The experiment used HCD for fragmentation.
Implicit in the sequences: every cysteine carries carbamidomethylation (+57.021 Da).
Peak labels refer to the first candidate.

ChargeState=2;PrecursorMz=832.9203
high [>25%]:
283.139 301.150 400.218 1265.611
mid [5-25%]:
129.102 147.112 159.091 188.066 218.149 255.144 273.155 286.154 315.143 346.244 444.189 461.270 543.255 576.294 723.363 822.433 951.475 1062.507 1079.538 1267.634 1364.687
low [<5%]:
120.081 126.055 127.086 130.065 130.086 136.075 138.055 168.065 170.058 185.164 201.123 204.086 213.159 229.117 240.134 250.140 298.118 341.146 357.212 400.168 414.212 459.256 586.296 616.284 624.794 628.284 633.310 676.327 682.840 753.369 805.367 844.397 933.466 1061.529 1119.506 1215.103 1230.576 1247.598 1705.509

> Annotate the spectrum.
* 301.150 = b3
* 283.139 = b3-H2O
* 400.218 = b4
* 1265.611 = y10
* 273.155 = a3
* 951.475 = y8
* 159.091 = W immonium
* 723.363 = y6
* 1062.507 = y9-NH3
* 461.270 = y4
* 188.066 = b2
* 822.433 = y7
* 1364.687 = y11
* 1079.538 = y9
* 129.102 = y1-H2O
* 346.244 = y3
* 444.189 = WQE internal
* 147.112 = y1
* 315.143 = WQ internal
* 218.149 = y2
* 543.255 = VWQE internal
* 286.154 = VW internal
* 576.294 = y5
* 586.296 = b5
* 682.840 = y11(2+)
* 185.164 = IV-CO internal
* 633.310 = y10(2+)
* 213.159 = IV internal
* 120.081 = F immonium
* 170.058 = b2-H2O
* 933.466 = y8-H2O
* 1061.529 = y9-H2O
* 624.794 = y10-NH3(2+)
* 130.086 = y1-NH3
* 1247.598 = y10-H2O
* 201.123 = y2-NH3
* 414.212 = VWQ internal
* 229.117 = EV internal

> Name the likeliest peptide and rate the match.
[Carbamyl]-GSIVWQEVFDDKAK
Conf.: high

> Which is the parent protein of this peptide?
Beta-hexosaminidase subunit beta (HEXB, P07686), residues 401 to 414.